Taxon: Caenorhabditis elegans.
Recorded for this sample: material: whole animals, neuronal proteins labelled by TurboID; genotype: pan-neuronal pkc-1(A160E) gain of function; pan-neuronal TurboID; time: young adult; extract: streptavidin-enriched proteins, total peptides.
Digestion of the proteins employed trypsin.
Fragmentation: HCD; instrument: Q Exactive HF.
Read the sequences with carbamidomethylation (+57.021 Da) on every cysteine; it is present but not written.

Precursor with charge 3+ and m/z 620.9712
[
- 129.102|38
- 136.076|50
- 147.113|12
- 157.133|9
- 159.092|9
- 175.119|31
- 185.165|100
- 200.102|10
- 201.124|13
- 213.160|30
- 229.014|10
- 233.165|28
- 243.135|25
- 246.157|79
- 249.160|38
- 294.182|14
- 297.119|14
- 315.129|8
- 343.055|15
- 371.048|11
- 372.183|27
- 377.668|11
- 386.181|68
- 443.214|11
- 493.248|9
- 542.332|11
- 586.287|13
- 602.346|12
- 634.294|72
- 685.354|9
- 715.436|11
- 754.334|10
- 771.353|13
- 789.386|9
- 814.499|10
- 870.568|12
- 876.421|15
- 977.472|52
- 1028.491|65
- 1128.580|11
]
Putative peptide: RDTFNHLTSWLEDAR 0.99
PTMs: none; Calculated monoisotopic mass: 1859.8915 Da; Intensity explained: 39%; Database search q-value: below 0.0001; Species: Caenorhabditis elegans
Fragment assignments: {"imm(W)": 159.09, "y1": 175.12, "y2": 246.16, "b6-17^2": 377.67, "b6^2": 386.18, "b8^2": 493.25, "y5-17": 586.29, "b5": 634.29, "b6-17": 754.33, "b6": 771.35, "y6": 789.39, "y7": 876.42, "y8": 977.47}